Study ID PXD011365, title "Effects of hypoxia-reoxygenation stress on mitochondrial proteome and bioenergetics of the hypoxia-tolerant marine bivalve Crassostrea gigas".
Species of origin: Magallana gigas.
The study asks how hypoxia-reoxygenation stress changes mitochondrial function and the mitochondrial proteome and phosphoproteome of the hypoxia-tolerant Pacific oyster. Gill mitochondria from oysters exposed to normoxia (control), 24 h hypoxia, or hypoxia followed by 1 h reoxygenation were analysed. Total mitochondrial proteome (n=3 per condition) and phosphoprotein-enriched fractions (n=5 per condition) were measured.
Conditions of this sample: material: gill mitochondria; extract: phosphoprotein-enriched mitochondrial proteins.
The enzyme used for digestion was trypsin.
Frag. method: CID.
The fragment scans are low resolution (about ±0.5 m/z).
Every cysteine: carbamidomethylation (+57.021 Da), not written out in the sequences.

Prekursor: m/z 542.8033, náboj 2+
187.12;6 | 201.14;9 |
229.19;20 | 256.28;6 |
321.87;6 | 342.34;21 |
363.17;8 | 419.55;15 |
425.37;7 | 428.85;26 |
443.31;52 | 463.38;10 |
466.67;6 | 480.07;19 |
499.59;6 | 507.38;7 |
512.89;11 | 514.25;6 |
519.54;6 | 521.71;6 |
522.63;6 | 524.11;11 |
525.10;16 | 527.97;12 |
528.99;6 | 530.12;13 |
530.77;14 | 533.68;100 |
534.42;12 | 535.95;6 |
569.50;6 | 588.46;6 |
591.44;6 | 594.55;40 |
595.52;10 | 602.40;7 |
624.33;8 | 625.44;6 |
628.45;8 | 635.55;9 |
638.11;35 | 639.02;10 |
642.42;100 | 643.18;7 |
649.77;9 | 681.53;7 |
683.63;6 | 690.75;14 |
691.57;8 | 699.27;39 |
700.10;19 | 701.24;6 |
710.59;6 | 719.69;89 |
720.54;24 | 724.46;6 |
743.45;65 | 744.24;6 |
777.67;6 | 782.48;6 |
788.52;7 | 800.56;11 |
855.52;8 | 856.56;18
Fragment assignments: y(5) 642.42; y(5)++ 321.87; y(6) 743.45; y(7) 856.56; y(7)++ 428.85; b(2) 229.19; b(3) 342.34; b(4) 443.31; b(7) 782.48; b(4)-H2O 425.37; a(2) 201.14; precursor-H2O++ 533.68
Possible peptides: {"DLLTPLEQR": "95%"}
PTMs: none; Monoisotopic mass: 1083.5924 Da; Explained intensity: 40%; Order taken from the database: D1-L2, P5-E7, Q8-R9